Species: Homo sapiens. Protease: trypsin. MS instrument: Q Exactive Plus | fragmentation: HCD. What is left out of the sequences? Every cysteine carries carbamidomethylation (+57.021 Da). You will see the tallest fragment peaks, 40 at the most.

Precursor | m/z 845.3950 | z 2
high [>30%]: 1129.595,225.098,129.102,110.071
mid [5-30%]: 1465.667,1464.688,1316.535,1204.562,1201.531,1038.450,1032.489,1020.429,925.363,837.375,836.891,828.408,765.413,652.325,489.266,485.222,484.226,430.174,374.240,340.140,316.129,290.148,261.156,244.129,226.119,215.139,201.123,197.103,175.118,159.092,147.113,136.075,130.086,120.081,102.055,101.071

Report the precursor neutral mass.
It is 1688.775 Da, since (m/z − 1.00728) × 2 gives that value.

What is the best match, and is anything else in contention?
{"HSYTASYDIYDLNK": "99%"}

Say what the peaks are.
y1 +K = 147.113, y2 +N = 261.156, y3 +L = 374.240, y4 +D = 489.266, y5 +Y = 652.325, y6 +I = 765.413, y12 = 1465.667, b2 +HS = 225.098, b8 = 925.363, b9 +I = 1038.450, b11 +YD = 1316.535, y1-H2O = 129.102, y1-NH3 = 130.086, y2-NH3 = 244.129, a2 = 197.103, Imm-H = 110.071, Imm-Y = 136.075

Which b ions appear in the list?
b2, b8, b9 and b11.